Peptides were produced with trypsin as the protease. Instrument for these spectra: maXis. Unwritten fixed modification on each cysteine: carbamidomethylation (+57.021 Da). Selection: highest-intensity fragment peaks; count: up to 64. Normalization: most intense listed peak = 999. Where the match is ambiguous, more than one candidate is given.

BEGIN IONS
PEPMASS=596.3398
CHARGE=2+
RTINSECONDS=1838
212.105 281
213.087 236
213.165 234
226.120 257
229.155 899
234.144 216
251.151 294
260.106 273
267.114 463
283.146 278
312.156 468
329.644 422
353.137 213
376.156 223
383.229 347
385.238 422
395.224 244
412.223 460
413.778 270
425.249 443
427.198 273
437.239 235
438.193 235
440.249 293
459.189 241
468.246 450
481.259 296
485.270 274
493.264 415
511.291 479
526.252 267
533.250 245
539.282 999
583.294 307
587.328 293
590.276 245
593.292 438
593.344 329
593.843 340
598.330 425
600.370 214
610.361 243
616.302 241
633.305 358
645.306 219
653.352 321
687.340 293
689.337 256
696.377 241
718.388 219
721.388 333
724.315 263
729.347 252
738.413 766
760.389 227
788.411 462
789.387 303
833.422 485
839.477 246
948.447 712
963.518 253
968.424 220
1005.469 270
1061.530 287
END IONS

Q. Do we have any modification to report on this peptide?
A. No reportable modification.

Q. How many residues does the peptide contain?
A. 11 residues in total.

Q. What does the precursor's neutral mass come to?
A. First m/z − 1.00728, then × 2: 1190.665 Da.

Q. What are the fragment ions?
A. 229.16: y2 +PL | 412.22: b4 | 511.29: b5 +V | 610.36: b6 +V | 738.41: b7 +Q | 963.52: b9 +PQ | 437.24: y4-NH3 | 721.39: b7-NH3 | 587.33: p-H2O^2

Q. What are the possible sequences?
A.
1. AKPDVVQPQPL - 99%